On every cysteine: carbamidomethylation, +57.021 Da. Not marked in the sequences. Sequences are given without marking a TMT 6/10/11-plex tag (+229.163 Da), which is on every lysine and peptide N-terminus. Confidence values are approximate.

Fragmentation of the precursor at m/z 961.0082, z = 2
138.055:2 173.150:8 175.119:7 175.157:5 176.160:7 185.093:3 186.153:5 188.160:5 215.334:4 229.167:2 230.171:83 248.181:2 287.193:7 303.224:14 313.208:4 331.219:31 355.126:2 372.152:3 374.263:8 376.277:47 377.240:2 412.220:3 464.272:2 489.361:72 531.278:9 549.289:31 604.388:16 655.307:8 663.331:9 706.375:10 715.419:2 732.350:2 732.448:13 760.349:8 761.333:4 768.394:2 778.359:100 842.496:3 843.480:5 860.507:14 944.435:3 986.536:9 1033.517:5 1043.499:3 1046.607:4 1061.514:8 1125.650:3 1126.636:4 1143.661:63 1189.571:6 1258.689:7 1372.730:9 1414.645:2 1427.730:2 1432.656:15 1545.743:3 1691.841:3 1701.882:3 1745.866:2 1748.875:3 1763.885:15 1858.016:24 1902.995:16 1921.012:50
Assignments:
ion	m/z
y1	376.277
y2	489.361
y3	604.388
y5	842.496
b1	331.219
b11	1432.656
b12	1545.743
b8-H2O	1061.514
b11-H2O	1414.645
a1	303.224
prec	1921.012
whole tag	230.171
Match: TICDSSVSTHDLK (90%)
Modified residues: only the fixed ones
Formula: C75[13C]8H139N19[15N]2O28S
Bond coverage: 5 of 12
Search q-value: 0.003
Protein: Tyrosine-protein kinase JAK1 (JAK1, P23458)
Protein's organism: Homo sapiens
Order taken from the database: I2-S8, T9-H10

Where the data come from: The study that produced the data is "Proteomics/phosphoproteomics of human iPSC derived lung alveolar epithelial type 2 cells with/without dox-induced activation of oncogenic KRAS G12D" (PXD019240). Material from Homo sapiens was analysed. Sample conditions: strain: iPSC line with NKX2-1 GFP and SFTPC tdTomato reporters; material: iPSC-derived alveolar epithelial type 2 cells; genotype: doxycycline-inducible KRAS G12D in AAVS1; extract: whole proteome; tmt mix: doxycycline vs vehicle. The proteins had been digested by trypsin. Acquisition was done on Q Exactive HF-X. Fragments with a clear isotope pattern were recalculated as singly charged ions.